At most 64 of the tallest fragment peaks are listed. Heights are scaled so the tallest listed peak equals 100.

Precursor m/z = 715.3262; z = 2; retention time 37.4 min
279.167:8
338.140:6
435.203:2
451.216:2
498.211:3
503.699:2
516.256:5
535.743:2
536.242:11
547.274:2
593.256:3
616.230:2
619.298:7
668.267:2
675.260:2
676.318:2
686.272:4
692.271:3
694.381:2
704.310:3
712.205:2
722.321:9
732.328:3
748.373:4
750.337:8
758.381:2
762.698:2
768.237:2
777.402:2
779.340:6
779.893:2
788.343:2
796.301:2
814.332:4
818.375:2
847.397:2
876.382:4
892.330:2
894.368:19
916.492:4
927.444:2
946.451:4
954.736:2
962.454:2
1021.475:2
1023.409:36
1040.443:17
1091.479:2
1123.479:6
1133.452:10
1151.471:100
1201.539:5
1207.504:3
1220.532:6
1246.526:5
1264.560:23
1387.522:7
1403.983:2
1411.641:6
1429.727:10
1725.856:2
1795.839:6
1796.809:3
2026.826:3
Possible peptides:
1. AEHPTWGDEQLF (prob. 90%)
Modifications: none
Molecular formula: C65H88N16O21
Calculated monoisotopic mass: 1428.6310 Da
Error: +4.8 ppm
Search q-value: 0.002
Fragment matches:
mz,ion
279.167,y2
338.140,b3
435.203,b4
536.242,b5
686.272,internal PTWGDE
704.310,b6-H2O
722.321,b6
779.340,b7
894.368,b8
1023.409,b9
1123.479,a10
1133.452,b10-H2O
1151.471,b10
1246.526,b11-H2O
1264.560,b11

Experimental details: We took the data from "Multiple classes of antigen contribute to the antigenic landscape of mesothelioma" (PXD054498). Species sampled: Homo sapiens. The peptides were not produced by a protease digestion step. Spectrometer: Bruker Daltonics timsTOF series.